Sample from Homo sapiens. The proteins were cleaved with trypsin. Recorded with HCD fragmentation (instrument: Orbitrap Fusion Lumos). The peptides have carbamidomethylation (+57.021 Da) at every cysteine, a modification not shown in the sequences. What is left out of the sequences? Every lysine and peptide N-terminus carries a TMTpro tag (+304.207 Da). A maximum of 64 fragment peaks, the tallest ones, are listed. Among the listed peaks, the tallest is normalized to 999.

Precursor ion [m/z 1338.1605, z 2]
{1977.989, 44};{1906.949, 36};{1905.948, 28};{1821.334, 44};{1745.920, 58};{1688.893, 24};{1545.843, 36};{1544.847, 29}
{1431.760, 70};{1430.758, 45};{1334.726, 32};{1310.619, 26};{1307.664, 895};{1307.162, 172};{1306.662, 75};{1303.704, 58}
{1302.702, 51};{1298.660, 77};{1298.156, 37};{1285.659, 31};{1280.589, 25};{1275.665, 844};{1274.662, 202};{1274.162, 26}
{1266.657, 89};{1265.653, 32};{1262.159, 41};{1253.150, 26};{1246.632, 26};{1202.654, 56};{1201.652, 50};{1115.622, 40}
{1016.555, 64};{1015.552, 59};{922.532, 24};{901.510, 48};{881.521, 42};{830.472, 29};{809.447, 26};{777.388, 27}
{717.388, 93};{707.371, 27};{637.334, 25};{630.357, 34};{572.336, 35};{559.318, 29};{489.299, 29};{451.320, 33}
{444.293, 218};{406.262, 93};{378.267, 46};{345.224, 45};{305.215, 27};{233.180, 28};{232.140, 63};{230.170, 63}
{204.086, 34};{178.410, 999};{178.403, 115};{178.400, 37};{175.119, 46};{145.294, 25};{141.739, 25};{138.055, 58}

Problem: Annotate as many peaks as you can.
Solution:
| m/z | ion |
|---|---|
| 444.29 | y(4) |
| 406.26 | b(1) |
| 717.39 | y(7) |
| 1431.76 | y(14)+i |
| 1016.56 | y(10)+i |
| 232.14 | y(2) |
| 1015.55 | y(10) |
| 1303.70 | y(13)+i |
| 1202.65 | y(12)+i |
| 1302.70 | y(13) |
| 1201.65 | y(12) |
| 901.51 | y(9) |
| 378.27 | a(1) |
| 175.12 | y(1) |
| 1430.76 | y(14) |
| 345.22 | y(3) |
| 630.36 | y(6) |
| 489.30 | b(2)-CH4SO |
| 559.32 | y(5) |
| 830.47 | y(8) |
| 305.22 | tag ion |
| 707.37 | y(14)-NH3²⁺ |

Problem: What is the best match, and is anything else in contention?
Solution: TM[Oxidation]M[Oxidation]ACGGSIQTSVNALSADVLGR
Probability: 0.99
Alternatives: n/a

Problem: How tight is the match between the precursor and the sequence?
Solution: Taking 1338.1597 as the calculated m/z, the error equals +0.6 ppm.

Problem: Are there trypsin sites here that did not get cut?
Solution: Missed cleavages: none.